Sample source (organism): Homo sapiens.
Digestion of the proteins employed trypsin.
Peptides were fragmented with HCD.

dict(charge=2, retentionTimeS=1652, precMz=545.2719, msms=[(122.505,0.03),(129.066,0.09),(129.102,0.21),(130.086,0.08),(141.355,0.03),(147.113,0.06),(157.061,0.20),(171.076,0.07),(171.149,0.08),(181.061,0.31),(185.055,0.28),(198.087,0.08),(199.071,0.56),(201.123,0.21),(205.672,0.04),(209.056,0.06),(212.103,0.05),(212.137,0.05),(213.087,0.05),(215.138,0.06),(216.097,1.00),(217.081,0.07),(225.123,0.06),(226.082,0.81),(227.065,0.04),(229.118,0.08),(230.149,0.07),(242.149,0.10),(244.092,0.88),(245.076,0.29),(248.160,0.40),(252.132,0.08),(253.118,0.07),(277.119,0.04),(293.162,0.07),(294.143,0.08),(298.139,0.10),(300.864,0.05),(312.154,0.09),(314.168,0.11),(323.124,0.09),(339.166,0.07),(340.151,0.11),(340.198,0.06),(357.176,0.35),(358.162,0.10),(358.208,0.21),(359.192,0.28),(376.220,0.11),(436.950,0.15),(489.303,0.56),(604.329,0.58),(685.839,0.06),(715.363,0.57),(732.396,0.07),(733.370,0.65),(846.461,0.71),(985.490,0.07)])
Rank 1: NEIQ[Deamidated]DLQTK
ID confidence: 98%
Formula: C45H76N12O19
Mass error: -5.2 ppm
Intensity explained: 72%
Cleavages seen: 7 of 8
Explained peaks:
216.097,a2+
244.092,b2+
226.082,b2-H2O+
846.461,y7+
733.370,y6+
604.329,y5+
715.363,y6-H2O+
489.303,y4+
248.160,y2+
357.176,b3+
245.076,internal Q[Deamidated]D
359.192,y3-NH3+
129.102,y1-H2O+
358.208,y3-H2O+
201.123,internal DL-CO
376.220,y3+
340.151,b3-NH3+
358.162,internal IQ[Deamidated]D
242.149,internal LQ
130.086,y1-NH3+
229.118,internal DL
217.081,internal Q[Deamidated]D-CO
339.166,b3-H2O+
230.149,y2-H2O+
147.113,y1+
227.065,b2-NH3+